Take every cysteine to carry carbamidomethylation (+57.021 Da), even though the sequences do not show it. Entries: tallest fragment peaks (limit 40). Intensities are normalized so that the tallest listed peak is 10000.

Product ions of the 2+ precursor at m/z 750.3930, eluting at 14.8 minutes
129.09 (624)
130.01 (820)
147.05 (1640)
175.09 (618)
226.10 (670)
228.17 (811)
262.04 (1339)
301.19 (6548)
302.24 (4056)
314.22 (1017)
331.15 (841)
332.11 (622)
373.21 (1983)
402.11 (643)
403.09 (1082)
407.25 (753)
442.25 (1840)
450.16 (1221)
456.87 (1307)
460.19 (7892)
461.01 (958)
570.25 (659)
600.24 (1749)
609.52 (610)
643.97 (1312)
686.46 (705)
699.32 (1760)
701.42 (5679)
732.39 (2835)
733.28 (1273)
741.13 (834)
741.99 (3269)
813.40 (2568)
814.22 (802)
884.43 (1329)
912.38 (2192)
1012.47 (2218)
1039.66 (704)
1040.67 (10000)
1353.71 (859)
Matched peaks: [(130.01, "y1-NH3"), (147.05, "y1"), (226.10, "b2-H2O"), (262.04, "y2"), (373.21, "b3"), (402.11, "a4"), (407.25, "b8²⁺"), (456.87, "b9²⁺"), (460.19, "y4"), (461.01, "y4 iso1"), (570.25, "y5-H2O"), (600.24, "b6"), (699.32, "b7"), (741.13, "precursor-H2O²⁺"), (813.40, "b8"), (814.22, "b8 iso1"), (884.43, "a9"), (912.38, "b9"), (1012.47, "a10"), (1040.67, "b10"), (1353.71, "b13")]
ID: RSEGAVVNVQPTDK
Chance of being right: 99%
Chemical formula: C62H106N20O23
Error: -1.7 ppm
Explained intensity: 55%
Cleavages seen: 8 of 13
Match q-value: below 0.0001
Source protein: Immunoglobulin superfamily member 3 (IGSF3, O75054)
Protein's organism: Homo sapiens
Residues the ladder does not order: R1-E3, G4-V6, P11-T12

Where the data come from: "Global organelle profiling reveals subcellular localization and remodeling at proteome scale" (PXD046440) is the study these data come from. The study's record names Homo sapiens and Human coronavirus OC43. Sample details: strain: HEK293; material: cells. Protease for the digest: trypsin. For these measurements the instrument was Orbitrap Fusion Lumos and fragmentation was done by HCD. Low-resolution MS/MS; allow 0.5 m/z on fragment masses.